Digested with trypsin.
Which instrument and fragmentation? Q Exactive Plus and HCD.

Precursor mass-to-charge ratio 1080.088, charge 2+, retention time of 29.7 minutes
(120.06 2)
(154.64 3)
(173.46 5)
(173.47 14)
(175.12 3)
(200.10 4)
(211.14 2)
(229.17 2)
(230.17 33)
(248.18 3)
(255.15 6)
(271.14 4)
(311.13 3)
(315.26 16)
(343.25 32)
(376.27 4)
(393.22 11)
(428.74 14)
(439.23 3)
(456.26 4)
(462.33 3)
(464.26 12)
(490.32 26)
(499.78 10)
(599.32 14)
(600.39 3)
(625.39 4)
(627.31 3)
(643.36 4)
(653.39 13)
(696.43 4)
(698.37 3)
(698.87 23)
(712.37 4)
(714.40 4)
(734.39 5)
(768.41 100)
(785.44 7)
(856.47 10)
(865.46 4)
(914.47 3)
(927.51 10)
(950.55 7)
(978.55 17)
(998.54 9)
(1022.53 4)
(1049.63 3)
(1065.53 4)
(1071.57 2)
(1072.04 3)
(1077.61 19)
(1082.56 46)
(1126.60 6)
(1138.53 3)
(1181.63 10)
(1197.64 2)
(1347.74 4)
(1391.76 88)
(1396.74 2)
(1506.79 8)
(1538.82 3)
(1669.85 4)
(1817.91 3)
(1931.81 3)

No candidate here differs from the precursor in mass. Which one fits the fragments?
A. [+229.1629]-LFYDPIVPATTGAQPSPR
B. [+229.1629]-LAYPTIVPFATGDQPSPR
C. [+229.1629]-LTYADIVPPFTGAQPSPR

Option A, [+229.1629]-LFYDPIVPATTGAQPSPR. Match counts for b and y ions: 16 for A, 3 for B and 4 for C.

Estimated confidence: 99%
What each peak is: 175.12 is y1, 200.10 is int AQ, 211.14 is int PI, 230.17 is cleaved tag, 255.15 is y2-NH3, 315.26 is a1, 343.25 is b1, 439.23 is y4-NH3, 456.26 is y4, 462.33 is a2, 490.32 is b2, 625.39 is a3, 653.39 is b3, 712.37 is y7, 768.41 is b4, 865.46 is b5, 914.47 is y9, 950.55 is a6, 978.55 is b6, 1049.63 is a7, 1065.53 is y11-NH3, 1071.57 is p-NH3++, 1077.61 is b7, 1082.56 is y11, 1181.63 is y12, 1391.76 is y14, 1506.79 is y15, 1669.85 is y16